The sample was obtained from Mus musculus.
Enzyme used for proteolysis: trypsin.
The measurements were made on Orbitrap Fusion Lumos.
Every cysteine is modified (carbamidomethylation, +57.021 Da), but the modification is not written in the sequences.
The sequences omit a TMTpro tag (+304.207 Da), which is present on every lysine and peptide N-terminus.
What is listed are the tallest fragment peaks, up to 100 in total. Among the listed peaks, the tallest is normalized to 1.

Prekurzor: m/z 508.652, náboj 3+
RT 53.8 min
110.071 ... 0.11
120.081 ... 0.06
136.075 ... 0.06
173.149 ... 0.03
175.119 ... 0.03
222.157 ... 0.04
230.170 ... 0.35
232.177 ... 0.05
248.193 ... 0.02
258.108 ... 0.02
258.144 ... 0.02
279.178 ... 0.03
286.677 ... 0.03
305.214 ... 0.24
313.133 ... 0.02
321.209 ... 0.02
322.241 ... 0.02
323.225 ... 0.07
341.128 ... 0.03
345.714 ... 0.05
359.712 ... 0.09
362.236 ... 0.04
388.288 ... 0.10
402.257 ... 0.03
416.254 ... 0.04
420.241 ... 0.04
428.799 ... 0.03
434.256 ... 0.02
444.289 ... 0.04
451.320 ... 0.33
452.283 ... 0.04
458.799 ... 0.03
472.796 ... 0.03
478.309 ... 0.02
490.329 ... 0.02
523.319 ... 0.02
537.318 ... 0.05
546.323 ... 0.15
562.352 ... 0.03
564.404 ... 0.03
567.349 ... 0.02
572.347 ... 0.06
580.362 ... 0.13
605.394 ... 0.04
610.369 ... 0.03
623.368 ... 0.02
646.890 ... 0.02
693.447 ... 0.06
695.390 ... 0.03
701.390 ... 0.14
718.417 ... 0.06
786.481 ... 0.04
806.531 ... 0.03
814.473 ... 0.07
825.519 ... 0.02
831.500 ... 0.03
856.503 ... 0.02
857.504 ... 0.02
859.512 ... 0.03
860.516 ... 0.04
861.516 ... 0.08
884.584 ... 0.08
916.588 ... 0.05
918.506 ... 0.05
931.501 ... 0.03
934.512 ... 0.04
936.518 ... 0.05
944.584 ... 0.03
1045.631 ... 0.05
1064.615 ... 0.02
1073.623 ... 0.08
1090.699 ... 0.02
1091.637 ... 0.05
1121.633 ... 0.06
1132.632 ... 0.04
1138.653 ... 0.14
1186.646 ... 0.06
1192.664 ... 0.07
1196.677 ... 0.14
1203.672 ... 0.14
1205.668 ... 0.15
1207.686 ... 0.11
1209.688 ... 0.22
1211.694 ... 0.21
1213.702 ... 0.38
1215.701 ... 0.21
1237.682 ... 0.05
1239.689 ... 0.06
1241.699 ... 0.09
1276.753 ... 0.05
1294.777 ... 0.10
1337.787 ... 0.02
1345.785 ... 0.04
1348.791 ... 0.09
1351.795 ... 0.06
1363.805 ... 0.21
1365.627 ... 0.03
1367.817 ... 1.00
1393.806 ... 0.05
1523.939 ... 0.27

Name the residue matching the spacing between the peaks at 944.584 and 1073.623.
Between the peaks lies a gap of 129.039, matching glutamate (E), for which the residue mass is 129.043.

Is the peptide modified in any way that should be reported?
No, there is none to report.

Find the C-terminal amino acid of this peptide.
Lysine [K].

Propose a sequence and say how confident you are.
RQELLEK, probability 98%

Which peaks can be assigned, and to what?
451.320 is y1 +K, 580.362 is y2 +E, 693.447 is y3 +L, 806.531 is y4 +L, 718.417 is b3 +RQE, 359.712 is b3++, 831.500 is b4 +L, 416.254 is b4++, 944.584 is b5 +L, 472.796 is b5++, 1073.623 is b6 +E, 537.318 is b6++, 562.352 is y2-H2O, 523.319 is y6-H2O++, 572.347 is b2-NH3, 286.677 is b2-NH3++, 701.390 is b3-NH3, 814.473 is b4-NH3, 916.588 is a5, 1045.631 is a6, 1523.939 is precursor, 305.214 is whole tag

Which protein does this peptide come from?
Dynein heavy chain domain-containing protein 1 (Dnhd1, D3Z2X2), residues 3460 to 3466; number of other genes with the same peptide: 4.

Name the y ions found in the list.
y1, y2, y3 and y4.

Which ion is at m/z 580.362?
For m/z 580.362, the assignment is y2: the last 2 residues (EK), charge 1+.

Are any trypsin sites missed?
The chain stayed uncut after R1, which makes 1.